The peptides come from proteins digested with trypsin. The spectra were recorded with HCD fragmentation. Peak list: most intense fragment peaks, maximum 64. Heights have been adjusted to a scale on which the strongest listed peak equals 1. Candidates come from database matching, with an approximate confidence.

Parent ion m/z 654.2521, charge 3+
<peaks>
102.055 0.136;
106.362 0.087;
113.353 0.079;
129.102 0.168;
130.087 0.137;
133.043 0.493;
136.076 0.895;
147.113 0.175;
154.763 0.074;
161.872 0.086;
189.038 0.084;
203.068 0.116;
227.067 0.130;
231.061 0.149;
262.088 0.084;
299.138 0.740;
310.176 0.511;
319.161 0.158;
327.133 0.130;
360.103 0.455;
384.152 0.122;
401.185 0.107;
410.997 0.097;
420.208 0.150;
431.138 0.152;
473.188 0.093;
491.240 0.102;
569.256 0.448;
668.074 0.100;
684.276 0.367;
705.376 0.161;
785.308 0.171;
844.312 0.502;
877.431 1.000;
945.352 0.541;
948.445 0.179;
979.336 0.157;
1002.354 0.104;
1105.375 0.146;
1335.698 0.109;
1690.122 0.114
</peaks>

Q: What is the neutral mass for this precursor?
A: 1959.734 Da; that is (m/z − 1.00728) times 3.

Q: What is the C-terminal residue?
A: Lysine [K].

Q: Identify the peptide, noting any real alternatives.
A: YYGQGSEAC(+57.02)TC(+57.02)DSGDYK
How sure: secure, 99%

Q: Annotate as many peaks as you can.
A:
147.11 → y1 +K
310.18 → y2 +Y
569.26 → y5 +SGD
684.28 → y6 +D
844.31 → y7 +C(+57.02)
945.35 → y8 +T
473.19 → y8++
1105.38 → y9 +C(+57.02)
327.13 → b2 +YY
384.15 → b3 +G
785.31 → b7
129.10 → y1-H2O
130.09 → y1-NH3
299.14 → a2
102.06 → immonium E
133.04 → immonium C(cam)
136.08 → immonium Y

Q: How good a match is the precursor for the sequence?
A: Calc. m/z 654.2490, error +4.8 ppm.

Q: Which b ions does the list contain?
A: b2, b3 and b7.